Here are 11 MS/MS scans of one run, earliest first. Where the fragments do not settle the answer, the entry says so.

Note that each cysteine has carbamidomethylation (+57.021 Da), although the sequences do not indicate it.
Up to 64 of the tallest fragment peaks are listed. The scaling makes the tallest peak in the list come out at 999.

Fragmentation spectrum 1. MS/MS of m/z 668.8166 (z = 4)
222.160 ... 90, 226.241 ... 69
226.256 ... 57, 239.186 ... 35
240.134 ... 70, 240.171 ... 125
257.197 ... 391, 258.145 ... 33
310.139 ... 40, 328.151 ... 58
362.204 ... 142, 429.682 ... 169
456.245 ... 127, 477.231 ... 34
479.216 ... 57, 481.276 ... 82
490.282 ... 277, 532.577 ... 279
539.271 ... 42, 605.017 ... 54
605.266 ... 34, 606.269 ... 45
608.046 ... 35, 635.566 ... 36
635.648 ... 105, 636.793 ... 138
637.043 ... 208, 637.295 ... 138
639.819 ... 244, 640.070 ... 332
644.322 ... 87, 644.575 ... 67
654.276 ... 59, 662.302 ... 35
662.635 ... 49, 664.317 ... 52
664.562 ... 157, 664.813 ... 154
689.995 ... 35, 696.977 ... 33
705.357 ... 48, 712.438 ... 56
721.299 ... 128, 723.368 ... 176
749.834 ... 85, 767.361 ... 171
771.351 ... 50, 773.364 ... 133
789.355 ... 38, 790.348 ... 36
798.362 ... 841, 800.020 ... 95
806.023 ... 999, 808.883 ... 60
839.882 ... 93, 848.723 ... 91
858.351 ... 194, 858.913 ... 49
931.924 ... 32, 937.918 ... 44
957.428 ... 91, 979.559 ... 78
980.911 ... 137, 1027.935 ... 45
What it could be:
#1 KKPTEKPST[+79.9663]PPSEEVVHDEDSQK	fairly confident
#2 KKPTEKPS[+79.9663]TPPSEEVVHDEDSQK	doubtful
The site of the modification is ambiguous.
Theoretical neutral mass: 2671.2378 Da
Matched intensity: 73%
Residues whose order the peaks leave open: P3-E5, P7-T9, P11-E14, S21-K23
Peak labels under the best match: b2-H2O = 239.186, b2-NH3 = 240.171, b2 = 257.197, y2-NH3 = 258.145, PTE-H2O internal = 310.139, PTE internal = 328.151, y3 = 362.204, y7++ = 429.682, KPTE internal = 456.245, y4 = 477.231, y8++ = 479.216, b9-H3PO4++ = 490.282, y14+++ = 532.577, b9++ = 539.271, y5 = 606.269, y22++++ = 636.793, y22++++ isotope = 637.043, y22++++ 2nd isotope = 637.295, prec-H3PO4++++ = 644.322, prec-H3PO4++++ isotope = 644.575, y17+++ = 654.276, prec-H2O++++ = 664.317, prec-NH3++++ = 664.562, prec-NH3++++ isotope = 664.813, y18+++ = 696.977, b6 = 712.438, y6 = 721.299, y13++ = 749.834, y14-H2O++ = 789.355, y14++ = 798.362, y21+++ = 806.023, b14++ = 808.883, y15-H3PO4++ = 839.882, y22+++ = 848.723, y7 = 858.351, y17-H3PO4++ = 931.924, y8 = 957.428, b9-H3PO4 = 979.559, y17++ = 980.911

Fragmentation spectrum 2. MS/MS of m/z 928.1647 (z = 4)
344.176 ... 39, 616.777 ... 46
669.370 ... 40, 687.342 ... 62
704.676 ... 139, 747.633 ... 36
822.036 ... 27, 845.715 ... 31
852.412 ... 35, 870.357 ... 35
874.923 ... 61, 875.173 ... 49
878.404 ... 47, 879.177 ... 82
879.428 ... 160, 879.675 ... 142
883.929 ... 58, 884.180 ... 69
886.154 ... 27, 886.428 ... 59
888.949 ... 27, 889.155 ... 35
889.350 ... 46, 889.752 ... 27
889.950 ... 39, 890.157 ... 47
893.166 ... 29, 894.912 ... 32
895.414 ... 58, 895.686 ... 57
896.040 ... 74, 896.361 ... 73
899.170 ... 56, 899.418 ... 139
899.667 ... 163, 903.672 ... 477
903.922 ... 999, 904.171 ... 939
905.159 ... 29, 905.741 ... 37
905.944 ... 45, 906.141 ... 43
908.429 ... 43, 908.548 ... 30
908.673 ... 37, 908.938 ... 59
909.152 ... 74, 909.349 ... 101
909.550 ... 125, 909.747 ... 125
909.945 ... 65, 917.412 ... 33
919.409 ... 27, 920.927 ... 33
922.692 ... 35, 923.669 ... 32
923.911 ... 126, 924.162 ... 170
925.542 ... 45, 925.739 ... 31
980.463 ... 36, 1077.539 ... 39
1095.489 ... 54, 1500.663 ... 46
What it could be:
#1 NEGVIRPNGGT[+79.9663]AGNT[+79.9663]PSRPINSQHDQSTNQTSSK	tentative
#2 NEGVIRPNGGTAGNT[+79.9663]PS[+79.9663]RPINSQHDQSTNQTSSK	doubtful
#3 NEGVIRPNGGT[+79.9663]AGNTPS[+79.9663]RPINSQHDQSTNQTSSK	doubtful
The site of the modification is ambiguous.
Peak labels under the best match: y11++ = 616.777, b6 = 669.370, y19+++ = 704.676, y22+++ = 822.036, y23+++ = 845.715, y8 = 852.412, y16++ = 886.428, prec-H3PO4++++ = 903.672, prec-H3PO4++++ isotope = 903.922, prec-H3PO4++++ 2nd isotope = 904.171, b18-H3PO4++ = 920.927, prec-H2O++++ = 923.669, prec-NH3++++ = 923.911, prec-NH3++++ isotope = 924.162, y9 = 980.463, b11-H3PO4 = 1077.539, y10 = 1095.489, b15-H3PO4 = 1500.663

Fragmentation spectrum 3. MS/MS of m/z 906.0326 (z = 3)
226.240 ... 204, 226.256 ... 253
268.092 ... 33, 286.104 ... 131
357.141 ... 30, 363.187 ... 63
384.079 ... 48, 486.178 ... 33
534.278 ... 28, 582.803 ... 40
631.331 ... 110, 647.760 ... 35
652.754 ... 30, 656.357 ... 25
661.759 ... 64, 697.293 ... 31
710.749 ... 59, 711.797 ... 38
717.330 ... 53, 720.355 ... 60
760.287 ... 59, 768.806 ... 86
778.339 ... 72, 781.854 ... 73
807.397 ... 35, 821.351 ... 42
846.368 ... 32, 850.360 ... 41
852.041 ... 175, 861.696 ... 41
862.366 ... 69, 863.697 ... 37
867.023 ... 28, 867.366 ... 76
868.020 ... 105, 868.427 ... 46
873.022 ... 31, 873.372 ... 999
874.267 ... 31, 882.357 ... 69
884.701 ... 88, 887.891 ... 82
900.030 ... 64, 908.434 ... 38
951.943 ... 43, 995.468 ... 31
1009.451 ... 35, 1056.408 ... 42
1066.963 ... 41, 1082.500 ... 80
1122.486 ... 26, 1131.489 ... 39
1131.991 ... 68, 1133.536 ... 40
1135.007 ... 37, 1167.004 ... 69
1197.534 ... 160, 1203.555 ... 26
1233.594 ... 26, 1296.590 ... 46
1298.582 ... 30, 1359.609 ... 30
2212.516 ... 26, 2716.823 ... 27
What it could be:
#1 S[+79.9663]SEAEDDKPDEHVDSSTSPM[+15.9949]LSEK	tentative
#2 SS[+79.9663]EAEDDKPDEHVDSSTSPM[+15.9949]LSEK	tentative
The site of the modification is ambiguous.
Peak labels under the best match: b3-H3PO4 = 286.104, b4-H3PO4 = 357.141, y3 = 363.187, b3 = 384.079, b5-H3PO4 = 486.178, y6-CH4SO = 656.357, b12-H3PO4++ = 661.759, b12++ = 710.749, y13++ = 717.330, y6 = 720.355, b13++ = 760.287, b14-H3PO4++ = 768.806, y21+++ = 778.339, y14++ = 781.854, y7 = 807.397, y22+++ = 821.351, y23+++ = 850.360, prec-H3PO4+++ = 873.372, prec-CH4SO+++ = 884.701, y16++ = 887.891, prec-H2O+++ = 900.030, y8 = 908.434, y17++ = 951.943, y9 = 995.468, y18++ = 1009.451, b10-H3PO4 = 1056.408, y19++ = 1066.963, y10 = 1082.500, y20-H2O++ = 1122.486, y20++ = 1131.489, y20++ isotope = 1131.991, y11-CH4SO = 1133.536, y21-CH4SO++ = 1135.007, y21++ = 1167.004, y11 = 1197.534, y12 = 1296.590

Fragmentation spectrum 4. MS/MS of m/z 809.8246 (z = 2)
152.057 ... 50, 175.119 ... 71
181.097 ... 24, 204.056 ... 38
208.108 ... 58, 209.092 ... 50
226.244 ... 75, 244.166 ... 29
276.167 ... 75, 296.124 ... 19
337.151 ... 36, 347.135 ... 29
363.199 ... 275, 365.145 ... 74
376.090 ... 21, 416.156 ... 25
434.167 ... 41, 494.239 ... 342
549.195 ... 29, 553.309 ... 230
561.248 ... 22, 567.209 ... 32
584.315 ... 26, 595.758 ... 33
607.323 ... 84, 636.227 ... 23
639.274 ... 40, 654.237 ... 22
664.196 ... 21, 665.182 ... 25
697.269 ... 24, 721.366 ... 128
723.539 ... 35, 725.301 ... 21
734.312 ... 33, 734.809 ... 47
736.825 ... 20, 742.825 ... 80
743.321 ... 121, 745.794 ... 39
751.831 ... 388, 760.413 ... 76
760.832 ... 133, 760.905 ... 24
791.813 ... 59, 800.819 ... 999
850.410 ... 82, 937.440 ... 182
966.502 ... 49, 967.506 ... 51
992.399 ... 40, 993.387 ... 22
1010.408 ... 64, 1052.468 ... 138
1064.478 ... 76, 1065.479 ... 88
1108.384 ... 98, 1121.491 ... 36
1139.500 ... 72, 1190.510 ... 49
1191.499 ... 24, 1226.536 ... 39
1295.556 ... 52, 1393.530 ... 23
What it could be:
#1 QPS[+79.9663]SSDSENIMSTR	leaning
#2 QPSS[+79.9663]SDSENIMSTR	doubtful
The site of the modification is ambiguous.
Peak labels under the best match: y1 = 175.119, b2-H2O = 208.108, b2-NH3 = 209.092, y2 = 276.167, y3 = 363.199, b3-NH3 = 376.090, y4 = 494.239, y10-H2O++ = 561.248, y5 = 607.323, b6-H2O = 664.196, b6-NH3 = 665.182, y12++ = 697.269, y6 = 721.366, y13++ = 745.794, prec-H3PO4++ = 760.832, prec-H2O++ = 800.819, y7 = 850.410, y8 = 937.440, y9 = 1052.468, b10-NH3 = 1108.384, y10-H2O = 1121.491, y10 = 1139.500, y11 = 1226.536, y12-H3PO4 = 1295.556, y12 = 1393.530

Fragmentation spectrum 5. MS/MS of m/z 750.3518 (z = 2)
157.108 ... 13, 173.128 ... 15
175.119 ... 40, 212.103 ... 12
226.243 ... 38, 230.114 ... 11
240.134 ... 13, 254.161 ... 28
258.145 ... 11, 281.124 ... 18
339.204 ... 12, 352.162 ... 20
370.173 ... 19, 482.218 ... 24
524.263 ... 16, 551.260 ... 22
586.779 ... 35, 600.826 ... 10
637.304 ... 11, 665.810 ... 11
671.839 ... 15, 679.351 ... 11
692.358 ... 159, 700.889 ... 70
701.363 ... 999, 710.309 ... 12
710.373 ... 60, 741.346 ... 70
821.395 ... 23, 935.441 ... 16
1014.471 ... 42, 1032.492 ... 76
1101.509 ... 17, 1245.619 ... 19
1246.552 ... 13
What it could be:
#1 RPFLHTGS[+79.9663]WYR	tentative
#2 RPFLHT[+79.9663]GSWYR	doubtful
#3 RPFIHT[+79.9663]GSWYR	doubtful
Peak labels under the best match: y1-H2O = 157.108, y1 = 175.119, b2 = 254.161, y3 = 524.263, prec-H3PO4++ = 701.363, prec-H2O++ = 741.346, y10-H3PO4 = 1245.619, y9 = 1246.552

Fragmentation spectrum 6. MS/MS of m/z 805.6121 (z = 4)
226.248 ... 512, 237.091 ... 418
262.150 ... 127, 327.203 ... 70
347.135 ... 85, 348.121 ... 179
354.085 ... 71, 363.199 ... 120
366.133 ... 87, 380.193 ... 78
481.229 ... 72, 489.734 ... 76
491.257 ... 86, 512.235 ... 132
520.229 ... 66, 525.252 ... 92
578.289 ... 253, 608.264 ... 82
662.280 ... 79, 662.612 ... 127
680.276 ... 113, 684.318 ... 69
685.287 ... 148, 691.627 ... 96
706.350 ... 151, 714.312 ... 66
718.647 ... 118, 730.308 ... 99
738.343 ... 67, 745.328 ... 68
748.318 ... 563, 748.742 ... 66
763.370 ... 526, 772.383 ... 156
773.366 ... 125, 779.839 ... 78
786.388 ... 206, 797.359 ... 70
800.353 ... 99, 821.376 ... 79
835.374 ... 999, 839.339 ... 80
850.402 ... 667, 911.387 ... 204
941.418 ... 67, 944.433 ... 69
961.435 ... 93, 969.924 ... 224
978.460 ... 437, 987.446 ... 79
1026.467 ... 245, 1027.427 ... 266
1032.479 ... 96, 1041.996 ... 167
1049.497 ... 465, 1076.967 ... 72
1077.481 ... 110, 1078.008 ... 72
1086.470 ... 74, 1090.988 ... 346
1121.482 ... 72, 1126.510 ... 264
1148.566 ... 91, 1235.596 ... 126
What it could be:
#1 WS[+79.9663]PTKPSPQSANQSMNYSVAQSGQSQTSR	leaning
#2 WSPTKPSPQS[+79.9663]ANQSMNYSVAQSGQSQTSR	doubtful
#3 WSPTKPS[+79.9663]PQSANQSMNYSVAQSGQSQTSR	doubtful
The site of the modification is ambiguous.
Peak labels under the best match: y2 = 262.150, PTK internal = 327.203, b2 = 354.085, y3 = 363.199, y9++ = 489.734, y4 = 491.257, y10++ = 525.252, y5 = 578.289, b5 = 680.276, y6 = 706.350, b13++ = 745.328, y7 = 763.370, b14-H2O++ = 779.839, y8 = 850.402, b16++ = 911.387, y9 = 978.460, b18-H3PO4++ = 987.446, b18-H2O++ = 1027.427, y10-NH3 = 1032.479, y10 = 1049.497, b19-H2O++ = 1076.967, b20++ = 1121.482, y11 = 1148.566, y12 = 1235.596

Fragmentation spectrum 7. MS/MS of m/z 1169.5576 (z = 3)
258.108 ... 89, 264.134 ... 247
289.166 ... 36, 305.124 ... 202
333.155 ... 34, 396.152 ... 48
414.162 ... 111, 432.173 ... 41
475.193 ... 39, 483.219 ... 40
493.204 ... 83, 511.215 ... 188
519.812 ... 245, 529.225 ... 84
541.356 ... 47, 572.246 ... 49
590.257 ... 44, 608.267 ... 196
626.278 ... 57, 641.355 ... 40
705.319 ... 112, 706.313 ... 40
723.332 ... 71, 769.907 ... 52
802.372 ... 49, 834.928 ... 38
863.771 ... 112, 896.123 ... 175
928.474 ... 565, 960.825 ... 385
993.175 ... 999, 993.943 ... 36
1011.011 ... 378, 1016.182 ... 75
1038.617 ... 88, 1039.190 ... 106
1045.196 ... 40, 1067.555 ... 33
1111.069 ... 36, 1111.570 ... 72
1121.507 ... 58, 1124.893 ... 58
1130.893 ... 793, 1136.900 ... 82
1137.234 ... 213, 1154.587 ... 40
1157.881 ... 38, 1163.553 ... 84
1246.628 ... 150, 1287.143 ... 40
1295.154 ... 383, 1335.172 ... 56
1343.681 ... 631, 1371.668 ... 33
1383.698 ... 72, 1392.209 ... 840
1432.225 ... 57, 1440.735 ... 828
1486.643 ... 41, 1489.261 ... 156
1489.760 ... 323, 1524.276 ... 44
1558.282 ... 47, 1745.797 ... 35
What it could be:
#1 S[+79.9663]TSSSPPPPPPSSSLPQQEQEQDQQQLPLRR	doubtful
#2 STSSS[+79.9663]PPPPPPSSSLPQQEQEQDQQQLPLRR	doubtful
#3 STSS[+79.9663]SPPPPPPSSSLPQQEQEQDQQQLPLRR	doubtful
#4 STS[+79.9663]SSPPPPPPSSSLPQQEQEQDQQQLPLRR	doubtful
The site of the modification is ambiguous.
Peak labels under the best match: b3-H3PO4 = 258.108, b5-H3PO4 = 432.173, PQQE internal = 483.219, y8++ = 519.812, b6-H3PO4 = 529.225, y4 = 541.356, b7-H3PO4 = 626.278, y10++ = 641.355, b8-H3PO4 = 723.332, y12++ = 769.907, y16++ = 1011.011, y8 = 1038.617, y17++ = 1067.555, y18++ = 1111.069, y18++ isotope = 1111.570, prec-H3PO4+++ = 1136.900, prec-H3PO4+++ isotope = 1137.234, y19++ = 1154.587, prec-H2O+++ = 1163.553, y21++ = 1246.628, y22++ = 1295.154, y23-NH3++ = 1335.172, y23++ = 1343.681, y24-NH3++ = 1383.698, y24++ = 1392.209, y25-NH3++ = 1432.225, y25++ = 1440.735, b15 = 1486.643, y26++ = 1489.261, y26++ isotope = 1489.760, y27-NH3++ = 1524.276

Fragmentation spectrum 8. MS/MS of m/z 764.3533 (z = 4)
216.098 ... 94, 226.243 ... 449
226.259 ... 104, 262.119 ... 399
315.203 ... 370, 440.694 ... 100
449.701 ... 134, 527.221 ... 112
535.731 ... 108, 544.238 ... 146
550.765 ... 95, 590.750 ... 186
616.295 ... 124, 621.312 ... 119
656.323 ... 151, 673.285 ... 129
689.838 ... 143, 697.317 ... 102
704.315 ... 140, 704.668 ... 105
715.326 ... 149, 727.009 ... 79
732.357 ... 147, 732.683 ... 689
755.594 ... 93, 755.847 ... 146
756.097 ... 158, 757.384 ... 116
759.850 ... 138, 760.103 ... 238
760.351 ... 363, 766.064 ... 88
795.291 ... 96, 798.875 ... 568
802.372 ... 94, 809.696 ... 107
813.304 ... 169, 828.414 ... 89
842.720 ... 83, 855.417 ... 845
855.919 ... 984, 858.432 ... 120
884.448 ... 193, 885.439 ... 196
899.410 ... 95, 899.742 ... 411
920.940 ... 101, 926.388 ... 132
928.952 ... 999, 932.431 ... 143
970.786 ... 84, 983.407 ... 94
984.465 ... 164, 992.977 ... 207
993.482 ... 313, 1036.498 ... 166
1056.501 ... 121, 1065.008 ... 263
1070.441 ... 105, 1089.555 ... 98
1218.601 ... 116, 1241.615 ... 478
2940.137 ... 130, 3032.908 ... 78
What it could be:
#1 LSKS[+79.9663]DDSLGSQFLMSHPQASTGQQEPAK	tentative
#2 LS[+79.9663]KSDDSLGSQFLMSHPQASTGQQEPAK	tentative
The site of the modification is ambiguous.
Peak labels under the best match: SQ internal = 216.098, y3 = 315.203, b11-H3PO4++ = 550.765, b11-H2O++ = 590.750, y12++ = 621.312, b12++ = 673.285, y13++ = 689.838, b7-H3PO4 = 715.326, y7 = 757.384, prec-H2O++++ = 759.850, prec-NH3++++ = 760.103, prec-NH3++++ isotope = 760.351, b7-H2O = 795.291, y15++ = 798.875, b7 = 813.304, b8-H3PO4 = 828.414, y16++ = 855.417, y16++ isotope = 855.919, y8 = 858.432, b9-H3PO4 = 885.439, b8 = 926.388, y17++ = 928.952, b9 = 983.407, y18-NH3++ = 984.465, y18++ = 992.977, y18++ isotope = 993.482, y19++ = 1036.498, y20-NH3++ = 1056.501, y20++ = 1065.008, b10 = 1070.441, y12 = 1241.615

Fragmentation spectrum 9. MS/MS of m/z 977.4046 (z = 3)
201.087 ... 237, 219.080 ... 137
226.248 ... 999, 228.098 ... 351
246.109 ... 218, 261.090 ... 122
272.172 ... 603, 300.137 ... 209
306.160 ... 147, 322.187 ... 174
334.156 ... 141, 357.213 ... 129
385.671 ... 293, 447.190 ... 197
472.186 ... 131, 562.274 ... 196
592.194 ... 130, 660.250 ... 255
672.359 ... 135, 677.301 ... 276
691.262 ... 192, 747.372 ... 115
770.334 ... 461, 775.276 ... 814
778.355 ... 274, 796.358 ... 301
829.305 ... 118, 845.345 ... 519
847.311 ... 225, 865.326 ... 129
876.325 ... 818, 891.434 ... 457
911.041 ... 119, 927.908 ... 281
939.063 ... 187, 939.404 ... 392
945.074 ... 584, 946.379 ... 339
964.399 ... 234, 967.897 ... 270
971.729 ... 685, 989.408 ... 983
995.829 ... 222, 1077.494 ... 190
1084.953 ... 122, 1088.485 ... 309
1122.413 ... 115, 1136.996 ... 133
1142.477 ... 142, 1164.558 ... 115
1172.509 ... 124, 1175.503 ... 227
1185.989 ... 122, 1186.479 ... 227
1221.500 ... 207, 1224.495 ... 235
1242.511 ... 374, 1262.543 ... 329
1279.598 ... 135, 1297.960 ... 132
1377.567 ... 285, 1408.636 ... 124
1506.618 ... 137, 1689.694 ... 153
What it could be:
#1 EAMSAASDGNHVAPPELMGQS[+79.9663]PPHS[+79.9663]PR	tentative
Peak labels: b2 = 201.087, y2 = 272.172, y6++ = 385.671, b5-H2O = 472.186, y6-H3PO4 = 672.359, y6 = 770.334, y14-H3PO4++ = 796.358, y14++ = 845.345, prec-NH3+++ = 971.729, y9 = 1122.413, b13-NH3 = 1224.495, y14 = 1689.694

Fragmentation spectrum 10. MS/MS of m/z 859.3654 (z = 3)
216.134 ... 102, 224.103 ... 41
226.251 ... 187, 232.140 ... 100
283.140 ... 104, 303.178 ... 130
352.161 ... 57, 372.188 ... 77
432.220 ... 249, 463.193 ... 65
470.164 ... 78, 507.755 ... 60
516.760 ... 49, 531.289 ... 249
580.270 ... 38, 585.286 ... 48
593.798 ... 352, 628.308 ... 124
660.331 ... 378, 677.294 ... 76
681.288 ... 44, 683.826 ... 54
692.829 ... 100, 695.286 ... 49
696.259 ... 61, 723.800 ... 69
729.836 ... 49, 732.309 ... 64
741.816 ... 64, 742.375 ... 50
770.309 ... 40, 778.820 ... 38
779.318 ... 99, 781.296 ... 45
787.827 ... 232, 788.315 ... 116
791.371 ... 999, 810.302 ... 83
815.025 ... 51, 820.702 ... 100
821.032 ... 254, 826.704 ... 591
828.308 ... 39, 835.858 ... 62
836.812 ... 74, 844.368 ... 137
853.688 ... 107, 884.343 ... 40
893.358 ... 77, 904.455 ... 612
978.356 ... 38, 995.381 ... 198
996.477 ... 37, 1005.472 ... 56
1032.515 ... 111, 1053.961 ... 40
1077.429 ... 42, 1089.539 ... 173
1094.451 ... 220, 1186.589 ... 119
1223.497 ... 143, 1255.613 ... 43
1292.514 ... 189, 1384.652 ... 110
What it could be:
#1 SKSS[+79.9663]PENGQVES[+79.9663]PGQIMEVEAGR	leaning
#2 SKS[+79.9663]SPENGQVES[+79.9663]PGQIMEVEAGR	doubtful
The site of the modification is ambiguous.
Peak labels under the best match: b2 = 216.134, y2 = 232.140, PGQ internal = 283.140, y3 = 303.178, b4-H3PO4 = 372.188, y4 = 432.220, b4 = 470.164, y9-H2O++ = 507.755, y9++ = 516.760, y5 = 531.289, y11-NH3++ = 585.286, y11++ = 593.798, y12-H3PO4++ = 628.308, y6 = 660.331, y12++ = 677.294, y13-H3PO4++ = 692.829, b13-H3PO4++ = 695.286, b6 = 696.259, b14-H3PO4++ = 723.800, y13++ = 741.816, b15-H3PO4++ = 787.827, y7 = 791.371, b7 = 810.302, prec-H3PO4+++ = 826.704, b15-NH3++ = 828.308, b15++ = 836.812, b16-H3PO4++ = 844.368, prec-NH3+++ = 853.688, b16++ = 893.358, y8 = 904.455, b9-NH3 = 978.356, b9 = 995.381, b10-H3PO4 = 996.477, y9 = 1032.515, y19++ = 1053.961, b10-NH3 = 1077.429, y10 = 1089.539, b10 = 1094.451, y11 = 1186.589, b11 = 1223.497, y12-H3PO4 = 1255.613, b12-H3PO4 = 1292.514, y13-H3PO4 = 1384.652

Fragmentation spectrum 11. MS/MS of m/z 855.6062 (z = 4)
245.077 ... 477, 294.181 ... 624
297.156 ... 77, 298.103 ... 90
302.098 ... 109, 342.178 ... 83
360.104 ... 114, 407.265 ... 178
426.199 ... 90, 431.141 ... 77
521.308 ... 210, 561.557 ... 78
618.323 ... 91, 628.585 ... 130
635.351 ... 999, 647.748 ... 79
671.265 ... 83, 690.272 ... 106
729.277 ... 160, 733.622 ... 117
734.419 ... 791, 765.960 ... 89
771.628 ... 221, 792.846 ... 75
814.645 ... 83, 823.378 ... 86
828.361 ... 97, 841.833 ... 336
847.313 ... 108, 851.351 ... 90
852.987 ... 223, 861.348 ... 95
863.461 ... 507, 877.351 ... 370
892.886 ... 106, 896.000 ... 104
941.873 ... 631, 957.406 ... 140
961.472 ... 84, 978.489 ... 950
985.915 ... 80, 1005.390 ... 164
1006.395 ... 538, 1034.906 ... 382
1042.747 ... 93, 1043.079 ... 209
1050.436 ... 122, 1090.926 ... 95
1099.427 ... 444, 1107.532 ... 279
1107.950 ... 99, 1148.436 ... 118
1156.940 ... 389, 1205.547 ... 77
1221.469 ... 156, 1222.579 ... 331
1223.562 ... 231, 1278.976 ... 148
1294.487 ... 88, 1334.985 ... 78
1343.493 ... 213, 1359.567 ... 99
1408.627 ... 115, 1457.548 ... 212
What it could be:
#1 YGGDAGDRS[+79.9663]PTHYPQAEEGEDEDEVNNLFK	fairly confident
Theoretical neutral mass: 3418.3899 Da
Matched intensity: 88%
Residues whose order the peaks leave open: Y1-H12, P14-Q15, F29-K30
Peak labels: ED internal = 245.077, y2 = 294.181, PQA internal = 297.156, GED internal = 302.098, NNL internal = 342.178, DED internal = 360.104, y3 = 407.265, PQAE internal = 426.199, EGED internal = 431.141, y4 = 521.308, b15+++ = 561.557, y5-NH3 = 618.323, y5 = 635.351, b12++ = 647.748, b18+++ = 671.265, b19+++ = 690.272, b13++ = 729.277, y6 = 734.419, b21+++ = 771.628, b15-H3PO4++ = 792.846, b22+++ = 814.645, b16-H3PO4++ = 828.361, b15++ = 841.833, prec-NH3++++ = 851.351, b23+++ = 852.987, b9-H3PO4 = 861.348, y7 = 863.461, b16++ = 877.351, b17-H3PO4++ = 892.886, b24+++ = 896.000, b17++ = 941.873, b18-H3PO4++ = 957.406, y8 = 978.489, b19-H3PO4++ = 985.915, b18++ = 1006.395, b19++ = 1034.906, b28+++ = 1042.747, b28+++ isotope = 1043.079, b20-H3PO4++ = 1050.436, b20++ = 1099.427, y9 = 1107.532, b21-H3PO4++ = 1107.950, b21-NH3++ = 1148.436, b21++ = 1156.940, b22++ = 1221.469, b23++ = 1278.976, b12 = 1294.487, b24-NH3++ = 1334.985, b24++ = 1343.493, b13-H3PO4 = 1359.567, y12 = 1408.627, b13 = 1457.548

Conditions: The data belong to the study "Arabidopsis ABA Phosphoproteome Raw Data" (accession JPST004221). The sample under study is from Arabidopsis thaliana. Conditions of this sample: strain: Col-0; genotype: wild type; material: root; treatment: abscisic acid (ABA); dose: 50 µM; time: 0 min; extract: phosphopeptide enrichment (HAMMOC). Digestion of the proteins employed trypsin. Fragmentation by HCD; spectra measured on Q Exactive.